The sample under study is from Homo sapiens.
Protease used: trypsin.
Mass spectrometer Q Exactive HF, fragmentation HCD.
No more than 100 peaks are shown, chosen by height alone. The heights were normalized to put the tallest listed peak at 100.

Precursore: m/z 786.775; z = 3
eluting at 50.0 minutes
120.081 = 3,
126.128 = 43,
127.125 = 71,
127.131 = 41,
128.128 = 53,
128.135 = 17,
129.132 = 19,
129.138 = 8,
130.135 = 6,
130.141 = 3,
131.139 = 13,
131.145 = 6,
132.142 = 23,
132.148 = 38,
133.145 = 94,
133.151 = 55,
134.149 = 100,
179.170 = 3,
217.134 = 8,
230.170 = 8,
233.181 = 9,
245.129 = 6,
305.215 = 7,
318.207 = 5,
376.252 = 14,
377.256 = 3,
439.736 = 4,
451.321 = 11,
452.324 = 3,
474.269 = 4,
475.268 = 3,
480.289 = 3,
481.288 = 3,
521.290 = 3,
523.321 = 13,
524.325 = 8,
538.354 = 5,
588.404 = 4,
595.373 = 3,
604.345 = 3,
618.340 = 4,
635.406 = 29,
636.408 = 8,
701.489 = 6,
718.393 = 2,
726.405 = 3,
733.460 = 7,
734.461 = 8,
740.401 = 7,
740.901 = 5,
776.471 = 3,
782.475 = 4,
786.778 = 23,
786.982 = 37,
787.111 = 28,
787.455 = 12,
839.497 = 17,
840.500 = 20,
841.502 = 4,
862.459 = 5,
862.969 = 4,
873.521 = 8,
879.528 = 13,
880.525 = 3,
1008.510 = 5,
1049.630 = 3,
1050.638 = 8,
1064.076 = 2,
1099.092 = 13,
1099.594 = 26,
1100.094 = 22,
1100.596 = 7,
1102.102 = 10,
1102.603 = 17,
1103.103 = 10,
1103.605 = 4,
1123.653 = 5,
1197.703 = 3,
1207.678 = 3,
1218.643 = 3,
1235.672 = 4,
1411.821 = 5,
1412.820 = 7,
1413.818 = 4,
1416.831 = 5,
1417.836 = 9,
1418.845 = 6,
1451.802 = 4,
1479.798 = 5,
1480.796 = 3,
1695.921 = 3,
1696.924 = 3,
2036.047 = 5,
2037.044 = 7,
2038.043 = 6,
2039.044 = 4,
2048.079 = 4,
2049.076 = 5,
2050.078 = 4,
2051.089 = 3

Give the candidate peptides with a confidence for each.
[+304.2071]-SESNRFPLPFPFPSK[+304.2071] (confidence 99%)

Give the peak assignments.
y1: 451.32
y2: 538.35
y3: 635.41
y3 2+: 318.21
y4: 782.48
y5: 879.53
y7: 1123.65
b2: 521.29
b5 2+: 439.74
b8: 1235.67
b8 2+: 618.34
b10: 1479.80
b10 2+: 740.40
b12 2+: 862.46
b6-NH3: 1008.51
b8-NH3: 1218.64
a8: 1207.68
a10: 1451.80
parent 3+: 786.78
imm(F): 120.08
tag ion: 305.22
tag reporter: 126.13
tag reporter: 127.13
tag reporter: 127.13
tag reporter: 128.13
tag reporter: 128.14
tag reporter: 129.13
tag reporter: 129.14
tag reporter: 130.14
tag reporter: 130.14
tag reporter: 131.14
tag reporter: 131.15
tag reporter: 132.14
tag reporter: 132.15
tag reporter: 133.15
tag reporter: 133.15
tag reporter: 134.15
y1 iso1: 452.32
y3 iso1: 636.41
b10 2+ iso1: 740.90
parent 3+ iso1: 787.11
y5 iso1: 880.53
b10 iso1: 1480.80

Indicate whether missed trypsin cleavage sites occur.
1, on the C-terminal side of R5.

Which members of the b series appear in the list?
b2, b5, b8, b10 and b12.